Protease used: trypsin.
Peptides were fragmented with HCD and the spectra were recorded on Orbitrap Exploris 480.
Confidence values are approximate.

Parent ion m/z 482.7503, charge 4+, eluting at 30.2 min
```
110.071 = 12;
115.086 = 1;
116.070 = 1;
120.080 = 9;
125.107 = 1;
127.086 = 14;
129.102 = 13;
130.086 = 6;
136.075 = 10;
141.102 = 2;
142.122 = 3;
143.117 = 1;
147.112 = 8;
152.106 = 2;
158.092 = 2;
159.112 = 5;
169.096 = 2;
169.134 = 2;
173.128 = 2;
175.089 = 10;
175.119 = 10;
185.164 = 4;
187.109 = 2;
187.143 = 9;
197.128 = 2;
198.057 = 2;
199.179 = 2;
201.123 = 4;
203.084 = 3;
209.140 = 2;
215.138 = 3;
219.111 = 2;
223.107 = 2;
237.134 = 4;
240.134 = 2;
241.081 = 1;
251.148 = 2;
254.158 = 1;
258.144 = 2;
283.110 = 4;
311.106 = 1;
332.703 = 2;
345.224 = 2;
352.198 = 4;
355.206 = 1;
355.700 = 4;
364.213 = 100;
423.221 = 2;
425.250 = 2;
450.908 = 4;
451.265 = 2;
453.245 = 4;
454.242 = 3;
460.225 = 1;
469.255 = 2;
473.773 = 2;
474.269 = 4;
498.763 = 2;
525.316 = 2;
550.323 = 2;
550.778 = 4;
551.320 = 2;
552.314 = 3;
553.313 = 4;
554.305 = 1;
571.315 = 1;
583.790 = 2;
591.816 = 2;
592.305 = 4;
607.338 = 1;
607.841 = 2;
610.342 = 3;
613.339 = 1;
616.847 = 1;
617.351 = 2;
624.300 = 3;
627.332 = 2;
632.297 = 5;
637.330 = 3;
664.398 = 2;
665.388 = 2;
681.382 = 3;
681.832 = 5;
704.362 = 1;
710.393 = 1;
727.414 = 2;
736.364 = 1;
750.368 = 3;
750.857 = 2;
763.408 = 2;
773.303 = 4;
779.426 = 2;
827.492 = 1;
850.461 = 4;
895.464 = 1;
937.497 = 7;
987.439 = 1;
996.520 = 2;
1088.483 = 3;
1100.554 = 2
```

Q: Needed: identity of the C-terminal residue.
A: Arginine [R].

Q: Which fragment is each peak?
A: 110.071: Imm-H | 136.075: Imm-Y | 158.092: y1-NH3 | 175.119: y1 | 187.143: a2 | 197.128: b2-H2O | 209.140: int. HV-CO | 215.138: b2 | 237.134: int. HV | 251.148: int. LH | 345.224: y3 | 352.198: int. TLH | 355.206: y6-H2O(2+) | 355.700: y6-NH3(2+) | 364.213: y6(2+) | 451.265: int. TLHV | 453.245: int. TTLH | 454.242: int. PREA | 474.269: y4 | 550.778: y9(2+) | 613.339: y5-NH3 | 632.297: y10(2+) | 665.388: b6 | 681.832: y11(2+) | 710.393: y6-NH3 | 727.414: y6 | 750.368: y12(2+) | 1100.554: y9

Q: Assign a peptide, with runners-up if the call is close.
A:
1) LTTLHVYEEDPREAVR (very strong)

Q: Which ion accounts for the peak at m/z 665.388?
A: m/z 665.388, ion b6, the first 6 residues (LTTLHV), charge 1+.

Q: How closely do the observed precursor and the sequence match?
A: The mass error is -4.1 ppm, as the calculated m/z is 482.7523.

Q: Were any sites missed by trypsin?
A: The chain stayed uncut after R12, which makes 1.

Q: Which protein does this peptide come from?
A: tRNA endonuclease ANKZF1 (ANKZF1, Q9H8Y5), residues 343 to 358.